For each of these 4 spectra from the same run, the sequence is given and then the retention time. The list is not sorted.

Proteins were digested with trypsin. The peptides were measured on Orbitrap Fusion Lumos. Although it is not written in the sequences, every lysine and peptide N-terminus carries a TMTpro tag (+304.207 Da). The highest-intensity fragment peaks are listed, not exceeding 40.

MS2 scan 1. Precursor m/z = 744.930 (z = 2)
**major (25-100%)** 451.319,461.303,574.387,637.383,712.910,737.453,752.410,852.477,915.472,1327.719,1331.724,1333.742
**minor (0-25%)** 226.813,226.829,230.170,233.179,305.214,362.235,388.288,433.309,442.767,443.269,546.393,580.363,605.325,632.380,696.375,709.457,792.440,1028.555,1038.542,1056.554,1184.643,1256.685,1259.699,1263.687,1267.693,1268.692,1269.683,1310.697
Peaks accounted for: y1+ (451.319), y2+ (580.363), y3+ (637.383), y4+ (752.410), y5+ (915.472), y6+ (1028.555), b1+ (362.235), b2+ (461.303), b3+ (574.387), b4+ (737.453), b5+ (852.477), b7+ (1038.542), a2+ (433.309), a3+ (546.393), a4+ (709.457), whole tag (305.214)
Leading candidate: GVLYN[Deamidated]GEK
Assignment confidence: 0.99
RT: 55.1 min

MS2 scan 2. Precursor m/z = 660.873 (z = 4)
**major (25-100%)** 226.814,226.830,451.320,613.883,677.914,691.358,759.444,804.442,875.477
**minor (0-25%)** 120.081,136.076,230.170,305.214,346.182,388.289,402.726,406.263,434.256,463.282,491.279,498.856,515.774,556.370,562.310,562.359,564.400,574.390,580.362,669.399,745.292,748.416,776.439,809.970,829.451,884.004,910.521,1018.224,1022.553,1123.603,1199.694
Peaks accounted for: y1+ (451.320), y2+ (564.400), y3++ (498.856), y4++ (556.370), y5++ (613.883), y6++ (677.914), y7++ (759.444), y8++ (809.970), b1+ (434.256), b2+ (491.279), b3+ (562.310), b4+ (691.358), b5+ (804.442), b6+ (875.477), b7+ (1022.553), b8+ (1123.603), y6-NH3++ (669.399), a1+ (406.263), a2+ (463.282), Imm-F (120.081), Imm-Y (136.076), whole tag (305.214)
Leading candidate: EGAELAFTYQN[Deamidated]DKLK
Assignment confidence: 0.95
Alternative assignments: EGAELAFTYQ[Deamidated]NDKLK, 0.05
RT: 71.8 min

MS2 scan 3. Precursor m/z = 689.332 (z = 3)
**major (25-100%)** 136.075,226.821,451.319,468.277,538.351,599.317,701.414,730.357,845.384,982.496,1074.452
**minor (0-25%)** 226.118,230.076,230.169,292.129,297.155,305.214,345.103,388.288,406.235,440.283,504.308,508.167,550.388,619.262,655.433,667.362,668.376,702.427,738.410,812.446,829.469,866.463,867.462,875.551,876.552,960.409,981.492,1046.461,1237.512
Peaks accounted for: y1+ (451.319), y2+ (538.351), y3+ (701.414), y4+ (829.469), b1+ (468.277), b2+ (599.317), b3+ (730.357), b4+ (845.384), b5+ (960.409), b6+ (1074.452), b7+ (1237.512), y4-NH3+ (812.446), y4-H2O++ (406.235), a1+ (440.283), a6+ (1046.461), N[Deamidated]N internal (230.076), YQ internal (292.129), DN[Deamidated]N internal (345.103), DN[Deamidated]NY internal (508.167), Imm-Y (136.075), whole tag (305.214)
Leading candidate: YMMDN[Deamidated]NYQYSK
Assignment confidence: 0.95
RT: 61.1 min

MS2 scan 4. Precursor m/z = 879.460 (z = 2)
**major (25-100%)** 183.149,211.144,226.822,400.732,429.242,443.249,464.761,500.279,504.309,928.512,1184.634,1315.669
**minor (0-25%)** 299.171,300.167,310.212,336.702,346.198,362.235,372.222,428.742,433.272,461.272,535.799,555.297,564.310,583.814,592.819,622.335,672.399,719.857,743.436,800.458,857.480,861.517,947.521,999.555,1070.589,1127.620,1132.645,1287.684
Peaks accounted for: y3+ (346.198), y4+ (443.249), b1+ (362.235), b2+ (433.272), b3+ (504.309), b5+ (672.399), b6+ (743.436), b7+ (800.458), b8+ (857.480), b9+ (928.512), b10+ (999.555), b11+ (1070.589), b12+ (1127.620), b13+ (1184.634), b14+ (1315.669), a14+ (1287.684), PLV internal (310.212)
Leading candidate: GAAPAAGGAAAGGMPLVD
Assignment confidence: 0.99
RT: 66.0 min